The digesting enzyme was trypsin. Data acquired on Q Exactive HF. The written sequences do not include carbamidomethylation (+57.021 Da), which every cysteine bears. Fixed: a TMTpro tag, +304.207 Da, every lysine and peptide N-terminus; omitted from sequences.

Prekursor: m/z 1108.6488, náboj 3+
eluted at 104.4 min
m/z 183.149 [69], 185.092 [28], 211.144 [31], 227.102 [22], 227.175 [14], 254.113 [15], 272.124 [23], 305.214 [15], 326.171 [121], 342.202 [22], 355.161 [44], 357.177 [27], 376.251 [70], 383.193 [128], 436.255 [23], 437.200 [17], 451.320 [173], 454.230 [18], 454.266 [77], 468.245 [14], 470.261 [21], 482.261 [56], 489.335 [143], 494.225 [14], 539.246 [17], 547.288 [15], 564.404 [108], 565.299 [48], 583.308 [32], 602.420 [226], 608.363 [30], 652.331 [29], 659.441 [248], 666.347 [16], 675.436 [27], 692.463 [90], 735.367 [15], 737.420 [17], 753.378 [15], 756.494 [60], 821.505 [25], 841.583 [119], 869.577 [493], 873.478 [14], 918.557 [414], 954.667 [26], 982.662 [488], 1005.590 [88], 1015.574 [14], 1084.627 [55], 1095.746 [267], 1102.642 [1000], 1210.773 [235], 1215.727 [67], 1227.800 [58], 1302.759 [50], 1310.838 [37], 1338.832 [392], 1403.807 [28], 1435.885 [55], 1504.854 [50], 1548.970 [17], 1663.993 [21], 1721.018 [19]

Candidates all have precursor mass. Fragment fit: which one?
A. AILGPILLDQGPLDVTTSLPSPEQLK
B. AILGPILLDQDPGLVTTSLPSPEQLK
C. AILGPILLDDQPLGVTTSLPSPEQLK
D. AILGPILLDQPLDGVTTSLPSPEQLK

D, peptide AILGPILLDQPLDGVTTSLPSPEQLK. Count of matched b and y ions: 23 for A, 23 for B, 23 for C and 26 for D.

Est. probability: 0.99
Ions assigned: 1102.642 [y7], 869.577 [b6], 982.662 [b7], 918.557 [y5], 1338.832 [b10], 1095.746 [b8], 659.441 [b4], 1210.773 [b9], 602.420 [b3], 451.320 [y1], 489.335 [b2], 383.193 [internal PLDG], 326.171 [internal PLD], 841.583 [a6], 564.404 [y2], 692.463 [y3], 1005.590 [y6], 376.251 [b1], 183.149 [internal PI-28], 1215.727 [y8], 756.494 [b5], 482.261 [internal PLDGV], 1084.627 [y7-18], 1435.885 [b11], 1302.759 [y9], 1504.854 [y11], 355.161 [internal PEQ], 1310.838 [a10], 583.308 [internal PLDGVT], 211.144 [internal PI], 608.363 [y8^2+], 652.331 [internal PSPEQL], 185.092 [internal PS], 1403.807 [y10], 675.436 [y3-17], 357.177 [internal LDQ], 954.667 [a7], 821.505 [y4], 272.124 [internal DGV], 342.202 [internal LLD], 227.102 [internal PE], 1663.993 [b13], 470.261 [internal LLDQ], 1721.018 [b14], 454.230 [internal LDQP], 539.246 [internal PSPEQ], 1548.970 [b12], 305.214 [cleaved tag], 227.175 [internal IL], 468.245 [internal PEQL]